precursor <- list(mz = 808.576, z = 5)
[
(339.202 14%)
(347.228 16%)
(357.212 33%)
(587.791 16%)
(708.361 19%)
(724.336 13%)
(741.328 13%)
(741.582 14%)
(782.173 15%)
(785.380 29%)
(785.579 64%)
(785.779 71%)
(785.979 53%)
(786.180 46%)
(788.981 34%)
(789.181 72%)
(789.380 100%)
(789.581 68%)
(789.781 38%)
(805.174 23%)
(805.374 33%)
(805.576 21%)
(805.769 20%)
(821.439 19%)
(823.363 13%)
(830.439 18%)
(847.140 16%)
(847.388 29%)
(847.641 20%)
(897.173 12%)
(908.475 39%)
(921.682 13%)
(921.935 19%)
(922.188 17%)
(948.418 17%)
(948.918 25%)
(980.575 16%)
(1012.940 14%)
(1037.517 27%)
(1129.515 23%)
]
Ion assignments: 347.23 -> y3; 708.36 -> y6; 821.44 -> y7; 908.48 -> y8; 1037.52 -> y9; 587.79 -> y10 2+; 724.34 -> y13 2+; 357.21 -> b3; 980.58 -> b9; 830.44 -> b15 2+; 823.36 -> y15-H3PO4 2+; 948.42 -> y17-H3PO4 2+; 1012.94 -> y18-H3PO4 2+; 339.20 -> b3-H2O; 788.98 -> precursor-H3PO4 5+; 805.17 -> precursor-NH3 5+; 789.18 -> precursor-H3PO4 5+ iso1; 789.38 -> precursor-H3PO4 5+ iso2; 789.58 -> precursor-H3PO4 5+ iso3; 805.37 -> precursor-NH3 5+ iso1; 805.58 -> precursor-NH3 5+ iso2; 805.77 -> precursor-NH3 5+ iso3; 948.92 -> y17-H3PO4 2+ iso1
ID: EKVAKPDLVHQEAVDKEESYES[Phospho]SGEHESLTMESLK
Certainty: 55%
Competing matches: EKVAKPDLVHQEAVDKEES[Phospho]YESSGEHESLTMESLK - 20%; EKVAKPDLVHQEAVDKEESYESS[Phospho]GEHESLTMESLK - 10%
The fragments leave the site open.

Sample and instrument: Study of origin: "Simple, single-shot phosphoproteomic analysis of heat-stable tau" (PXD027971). Species in the dataset: Macaca mulatta and Rattus norvegicus. Recorded for this sample: material: dorsolateral prefrontal cortex; time: 25.3 years of age; age group: aged; extract: heat-stable fraction, TiO2 phosphopeptide enrichment. Peptides were produced with trypsin as the protease. MS used: Q Exactive.